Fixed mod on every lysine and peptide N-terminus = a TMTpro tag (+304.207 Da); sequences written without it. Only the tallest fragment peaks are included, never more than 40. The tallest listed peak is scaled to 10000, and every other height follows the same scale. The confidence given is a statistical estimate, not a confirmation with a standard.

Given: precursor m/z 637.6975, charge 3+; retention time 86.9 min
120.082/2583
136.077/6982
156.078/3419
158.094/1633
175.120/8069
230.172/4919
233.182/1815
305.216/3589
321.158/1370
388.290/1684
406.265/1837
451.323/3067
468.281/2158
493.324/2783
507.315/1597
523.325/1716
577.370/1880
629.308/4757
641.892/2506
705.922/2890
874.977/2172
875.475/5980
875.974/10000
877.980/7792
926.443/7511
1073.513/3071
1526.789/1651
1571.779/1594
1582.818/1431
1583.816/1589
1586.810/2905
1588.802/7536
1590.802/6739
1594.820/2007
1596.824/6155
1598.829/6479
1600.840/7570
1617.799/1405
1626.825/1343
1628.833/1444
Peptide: TKFPAEQYYR
P(correct): 99%
Next best: none found
Mods: only the fixed ones; Mass error: +8.3 ppm; Intensity explained: 35%; Backbone bonds with an ion: 7 of 9; From protein: Translin (Tsn, Q62348); Residues: 77-86; Neutral mass: 1910.071 Da; Order not fixed by the main ion series: P4-A5
Assignments: imm. F = 120.082, imm. Y = 136.077, y1-NH3 = 158.094, y1 = 175.120, tag ion = 305.216, y2-NH3 = 321.158, b1 = 406.265, b3++ = 493.324, b5++ = 577.370, y4 = 629.308, b6++ = 641.892, b7++ = 705.922, y7 = 926.443, y8 = 1073.513

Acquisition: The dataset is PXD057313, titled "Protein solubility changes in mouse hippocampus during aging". The biological source of the sample is Mus musculus. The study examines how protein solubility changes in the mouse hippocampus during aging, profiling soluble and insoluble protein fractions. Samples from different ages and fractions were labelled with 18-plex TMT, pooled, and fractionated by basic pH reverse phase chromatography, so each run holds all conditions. Sample details: run type: fraction series; material: hippocampus; fraction: 7. Proteins were digested with trypsin. Which instrument and fragmentation? Orbitrap Exploris 480 and HCD.